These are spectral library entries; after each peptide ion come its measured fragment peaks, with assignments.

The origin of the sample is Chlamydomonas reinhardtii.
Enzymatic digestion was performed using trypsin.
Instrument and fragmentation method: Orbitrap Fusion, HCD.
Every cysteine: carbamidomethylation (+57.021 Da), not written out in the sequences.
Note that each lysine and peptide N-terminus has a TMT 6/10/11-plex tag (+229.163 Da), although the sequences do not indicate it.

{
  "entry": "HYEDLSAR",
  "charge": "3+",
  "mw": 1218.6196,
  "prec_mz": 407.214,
  "mass_to_charge": [102.055, 110.072, 112.087, 114.066, 115.087, 116.071, 119.049, 136.076, 147.045, 158.093, 159.077, 170.121, 173.150, 175.119, 176.160, 183.113, 184.119, 201.124, 227.066, 229.129, 229.168, 230.171, 239.163, 245.077, 246.157, 248.181, 251.653, 254.150, 265.119, 265.650, 293.114, 298.145, 308.721, 316.164, 330.172, 333.189, 339.235, 366.226, 367.230, 378.680, 387.685, 409.179, 427.183, 428.263, 429.247, 446.273, 456.257, 464.314, 502.299, 530.294, 543.290, 544.276, 561.300, 571.284, 628.379, 631.342, 654.322, 659.338, 672.333, 690.344, 699.415, 700.324, 774.365, 853.407],
  "rel": [0.04, 0.03, 0.02, 0.02, 0.02, 0.02, 0.03, 0.99, 0.02, 0.09, 0.04, 0.24, 0.06, 0.21, 0.07, 0.01, 0.10, 0.06, 0.01, 0.06, 0.02, 0.40, 0.01, 0.02, 0.07, 0.01, 0.04, 0.01, 0.04, 0.03, 0.02, 0.03, 0.01, 0.09, 0.06, 0.33, 0.26, 0.04, 1.00, 0.03, 0.11, 0.01, 0.01, 0.02, 0.02, 0.35, 0.02, 0.01, 0.05, 0.13, 0.02, 0.02, 0.33, 0.01, 0.01, 0.01, 0.01, 0.04, 0.11, 0.15, 0.01, 0.01, 0.12, 0.03],
  "ann": ["immonium E", "immonium H", "immonium R-NH3", "", "", "", "", "immonium Y", "", "y1-NH3", "internal SA", "", "", "y1", "", "internal LS-H2O", "b1^2", "internal LS", "internal ED-H2O", "y2-NH3", "", "whole tag", "", "internal ED", "y2", "", "", "", "internal YE-CO", "b2^2", "internal YE", "", "", "y3-NH3", "b3^2", "y3", "a1", "", "b1", "b4-H2O^2", "b4^2", "", "", "y4-H2O", "y4-NH3", "y4", "", "", "a2", "b2", "y5-H2O", "y5-NH3", "y5", "", "", "a3", "", "b3", "y6-H2O", "y6", "", "", "b4", "y7"]
}
Confidence: almost certain

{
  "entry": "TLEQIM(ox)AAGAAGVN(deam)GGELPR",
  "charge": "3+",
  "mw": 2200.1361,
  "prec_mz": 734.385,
  "mass_to_charge": [136.075, 173.463, 175.119, 219.080, 230.171, 237.088, 272.172, 343.255, 351.206, 376.276, 379.108, 385.256, 407.747, 463.310, 481.266, 489.361, 516.786, 528.338, 539.340, 552.307, 560.402, 573.342, 580.812, 628.342, 631.440, 659.431, 668.386, 673.402, 685.388, 701.405, 725.440, 743.371, 753.452, 767.451, 796.476, 814.490, 836.477, 837.474, 842.438, 896.501, 897.519, 899.458, 924.545, 942.549, 961.526, 969.502, 970.496, 1004.562, 1025.565, 1032.578, 1038.578, 1041.529, 1055.628, 1098.555, 1100.584, 1124.636, 1163.663, 1164.650, 1169.606, 1215.673, 1240.629, 1309.733, 1311.733, 1312.758],
  "rel": [0.09, 0.10, 0.11, 0.10, 0.36, 0.11, 0.13, 0.14, 0.13, 0.38, 0.09, 0.10, 0.33, 0.11, 0.75, 0.13, 0.30, 0.10, 0.10, 0.14, 0.11, 0.23, 0.19, 0.52, 0.12, 0.11, 0.12, 0.11, 0.10, 1.00, 0.10, 0.76, 0.28, 0.12, 0.10, 0.71, 0.11, 0.17, 0.17, 0.12, 0.11, 0.77, 0.11, 0.16, 0.20, 0.10, 0.52, 0.10, 0.13, 0.12, 0.13, 0.14, 0.18, 0.54, 0.11, 0.13, 0.19, 0.09, 0.13, 0.10, 0.13, 0.22, 0.14, 0.18],
  "ann": ["", "", "y1", "internal M(ox)A", "whole tag", "", "y2", "", "", "", "", "y3", "", "", "", "", "", "", "", "", "", "b3", "", "y6", "", "", "", "", "", "b4", "", "y7", "", "", "b5-H2O", "b5", "", "", "y8", "", "", "y9", "", "", "b6", "", "y10", "", "", "", "", "y11", "", "y12", "", "", "", "", "", "", "y14", "", "", ""]
}
Confidence: almost certain

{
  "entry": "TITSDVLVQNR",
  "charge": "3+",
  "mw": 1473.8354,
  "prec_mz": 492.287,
  "mass_to_charge": [120.080, 136.075, 172.087, 173.468, 175.119, 185.164, 199.051, 230.170, 248.180, 272.135, 289.161, 317.194, 331.218, 345.199, 376.276, 400.196, 417.220, 433.299, 442.752, 443.254, 444.305, 447.314, 448.927, 452.217, 453.246, 456.921, 473.326, 489.361, 516.290, 527.344, 545.350, 546.373, 550.647, 580.368, 586.371, 586.843, 587.348, 588.330, 595.860, 597.320, 603.406, 604.398, 604.673, 614.372, 618.336, 629.374, 632.385, 635.375, 673.885, 675.415, 701.410, 716.389, 717.400, 728.438, 729.408, 730.384, 747.411, 825.488, 828.508, 830.413, 846.477, 945.568, 959.563, 1019.577],
  "rel": [0.06, 0.05, 0.20, 0.10, 0.14, 0.07, 0.09, 0.28, 0.05, 0.06, 0.06, 0.04, 0.05, 0.09, 0.43, 0.05, 0.28, 0.14, 0.05, 0.70, 0.16, 0.04, 0.15, 0.08, 0.11, 0.05, 0.04, 0.15, 0.56, 0.05, 0.09, 0.06, 0.04, 0.48, 0.04, 0.04, 0.22, 0.04, 0.08, 0.05, 0.05, 0.07, 0.07, 0.09, 0.04, 0.41, 0.04, 0.04, 0.04, 0.04, 0.04, 0.06, 0.08, 0.06, 0.06, 0.08, 1.00, 0.06, 0.05, 0.06, 0.29, 0.04, 0.08, 0.04],
  "ann": ["", "", "", "", "y1", "", "", "whole tag", "", "y2-NH3", "y2", "", "b1", "", "", "y3-NH3", "y3", "", "", "", "b2", "", "", "", "", "", "", "", "y4", "b3-H2O", "b3", "", "", "", "", "", "", "", "", "", "", "", "", "b4-H2O", "", "y5", "b4", "", "", "", "", "", "", "y6", "", "", "b5", "", "", "", "b6", "", "b7", ""]
}
Confidence: almost certain